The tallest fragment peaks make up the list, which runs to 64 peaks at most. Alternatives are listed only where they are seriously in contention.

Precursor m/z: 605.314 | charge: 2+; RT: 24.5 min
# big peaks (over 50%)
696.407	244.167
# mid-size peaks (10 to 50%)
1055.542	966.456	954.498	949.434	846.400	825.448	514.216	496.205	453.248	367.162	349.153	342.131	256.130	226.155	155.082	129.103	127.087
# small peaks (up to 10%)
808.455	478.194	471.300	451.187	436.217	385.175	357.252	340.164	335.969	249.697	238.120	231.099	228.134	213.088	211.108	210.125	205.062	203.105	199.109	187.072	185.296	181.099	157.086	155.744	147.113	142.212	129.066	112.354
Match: GPTEEPQNIPK, probability 0.99
Calculated mass: 1208.6037 Da
Matched intensity: 84%
Bond coverage: 8 of 10
Organism: Homo sapiens
Assignments: y1 147.113 | y2 244.167 | y3 357.252 | y4 471.300 | y6 696.407 | y7 825.448 | y8 954.498 | y9 1055.542 | b2 155.082 | b3 256.130 | b4 385.175 | b5 514.216 | b9 966.456 | y1-H2O 129.103 | y2-H2O 226.155 | b3-H2O 238.120 | b4-H2O 367.162 | b5-H2O 496.205 | b9-NH3 949.434 | a2 127.087 | a3 228.134 | PT-H2O internal 181.099 | PT internal 199.109 | TE-CO internal 203.105 | TE-H2O internal 213.088 | TE internal 231.099 | PQN internal 340.164 | PQNI internal 453.248

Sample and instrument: The analysed material came from Homo sapiens. MS/MS fragmentation: HCD.